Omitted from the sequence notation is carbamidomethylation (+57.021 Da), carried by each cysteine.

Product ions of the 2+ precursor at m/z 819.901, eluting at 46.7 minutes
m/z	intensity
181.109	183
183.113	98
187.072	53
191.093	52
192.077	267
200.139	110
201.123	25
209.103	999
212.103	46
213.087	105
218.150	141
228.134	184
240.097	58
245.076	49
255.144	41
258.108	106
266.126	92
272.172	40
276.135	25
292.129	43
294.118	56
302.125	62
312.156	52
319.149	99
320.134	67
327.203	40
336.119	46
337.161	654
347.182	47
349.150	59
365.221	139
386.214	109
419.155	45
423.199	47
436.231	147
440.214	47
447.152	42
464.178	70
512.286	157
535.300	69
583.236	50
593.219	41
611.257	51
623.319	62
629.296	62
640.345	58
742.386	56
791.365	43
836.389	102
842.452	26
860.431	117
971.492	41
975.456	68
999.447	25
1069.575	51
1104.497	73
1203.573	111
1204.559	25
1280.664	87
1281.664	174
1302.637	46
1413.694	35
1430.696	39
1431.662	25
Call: AHQVVEDGYQFFAK
Probability correct: 0.99
Modified residues: none
Theoretical neutral mass: 1637.7838 Da
Intensity explained: 67%
Bonds covered: 11 of 13
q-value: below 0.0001
Organism: Leishmania mexicana
Neutral mass: 1637.787 Da
Residues whose order the peaks leave open: A1-H2, A13-K14
Matched peaks: y2 (218.15) | y3 (365.22) | y4 (512.29) | y5 (640.35) | y7 (860.43) | y8 (975.46) | y9 (1104.50) | y10 (1203.57) | y11 (1302.64) | y12 (1430.70) | b2 (209.10) | b3 (337.16) | b4 (436.23) | b5 (535.30) | b8 (836.39) | b9 (999.45) | y2-H2O (200.14) | y2-NH3 (201.12) | y5-NH3 (623.32) | b2-H2O (191.09) | b3-H2O (319.15) | b3-NH3 (320.13) | a2 (181.11) | internal-QV (228.13) | internal-ED (245.08) | internal-HQ (266.13) | internal-QF (276.14) | internal-YQ (292.13) | internal-QVV (327.20) | internal-DGY (336.12) | internal-GYQ (349.15) | internal-QFF (423.20) | internal-DGYQ (464.18)
Probable second peptide in the scan: EGAVPDVQVIGADGGPR, 2+, precursor 818.92. Ions: b2 (187.07) | b3 (258.11) | y2 (272.17) | y4 (386.21) | y7 (629.30) | y8 (742.39) | y13 (1280.66)

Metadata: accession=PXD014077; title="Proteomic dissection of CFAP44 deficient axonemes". Source organism: Leishmania mexicana MHOM/GT/2001/U1103. Recorded for this sample: strain: MHOM/GT/2001/U1103 Cas9 T7; material: flagellar skeletons (axonemes) of promastigotes; genotype: parental (Cas9 T7); extract: detergent- and salt-insoluble flagellar skeleton fraction. Proteins were proteolysed with trypsin. Mass spectrometer Q Exactive, fragmentation HCD.